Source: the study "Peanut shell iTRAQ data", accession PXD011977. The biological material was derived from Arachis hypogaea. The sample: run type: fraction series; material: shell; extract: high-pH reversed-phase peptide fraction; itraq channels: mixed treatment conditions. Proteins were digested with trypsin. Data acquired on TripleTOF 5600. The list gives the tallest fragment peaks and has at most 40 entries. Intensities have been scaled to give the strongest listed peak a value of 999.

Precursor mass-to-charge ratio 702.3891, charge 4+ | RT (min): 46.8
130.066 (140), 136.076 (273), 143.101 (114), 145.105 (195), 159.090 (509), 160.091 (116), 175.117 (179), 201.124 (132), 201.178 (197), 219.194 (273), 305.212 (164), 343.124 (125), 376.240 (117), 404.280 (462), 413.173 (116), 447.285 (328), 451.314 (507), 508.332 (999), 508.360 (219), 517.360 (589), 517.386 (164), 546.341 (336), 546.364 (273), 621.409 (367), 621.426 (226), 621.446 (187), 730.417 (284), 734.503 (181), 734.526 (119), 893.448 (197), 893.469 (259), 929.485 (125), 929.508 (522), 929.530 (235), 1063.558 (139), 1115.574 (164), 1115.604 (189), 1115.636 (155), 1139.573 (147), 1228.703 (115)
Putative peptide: (itraq8)-VLPEGEWISLNGSTGEVILGK(itraq8) - uncertain; (itraq8)-VIPEGEWISLNGSTGEVILGK(itraq8) - uncertain
The sequence fits with Ile and with Leu.
Matched peaks (best match): imm W = 159.090 | tag ion = 305.212 | b1 = 404.280 | y1 = 451.314 | y2 = 508.332 | b2 = 517.360 | y3 = 621.426 | y4 = 734.503 | b6 = 929.530 | b7 = 1115.604 | b8 = 1228.703